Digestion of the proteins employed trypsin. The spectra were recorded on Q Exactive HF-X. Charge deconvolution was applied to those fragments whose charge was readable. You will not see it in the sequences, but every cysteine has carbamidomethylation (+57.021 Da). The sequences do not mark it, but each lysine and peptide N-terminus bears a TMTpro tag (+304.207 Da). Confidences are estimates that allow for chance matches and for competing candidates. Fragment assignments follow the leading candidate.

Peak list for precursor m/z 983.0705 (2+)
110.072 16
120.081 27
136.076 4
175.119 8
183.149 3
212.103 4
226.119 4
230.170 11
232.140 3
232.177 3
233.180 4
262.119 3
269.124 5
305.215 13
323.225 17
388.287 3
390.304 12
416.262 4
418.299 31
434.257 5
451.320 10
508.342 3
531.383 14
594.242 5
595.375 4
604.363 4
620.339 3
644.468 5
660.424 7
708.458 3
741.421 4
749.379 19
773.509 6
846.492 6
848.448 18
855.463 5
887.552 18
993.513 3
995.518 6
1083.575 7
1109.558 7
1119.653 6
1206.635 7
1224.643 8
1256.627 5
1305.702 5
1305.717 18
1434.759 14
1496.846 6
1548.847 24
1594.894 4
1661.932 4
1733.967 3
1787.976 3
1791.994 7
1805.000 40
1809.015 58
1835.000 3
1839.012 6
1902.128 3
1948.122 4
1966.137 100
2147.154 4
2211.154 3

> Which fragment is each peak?
imm(Y) 136.076; y1 175.119; y2 232.140; whole tag 305.215; a1 390.304; y4 416.262; b1 418.299; b2 531.383; b3 660.424; b5 846.492; y10 1119.653; b8-18 1206.635; b8 1224.643; b9-18 1305.702; y12 1305.717; y13 1434.759

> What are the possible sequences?
IIEGEYNTVLLAIGR - 99%

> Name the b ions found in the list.
b1, b2, b3, b5 and b8.

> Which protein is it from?
Thioredoxin reductase 1, cytoplasmic (TXNRD1, A0A9F5IAY8), residues 469 to 483.

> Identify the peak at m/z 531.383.
The peak at m/z 531.383 is assigned to b2, which represents the first 2 residues (II), charge 1+.

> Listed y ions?
y1, y2, y4, y10, y12 and y13.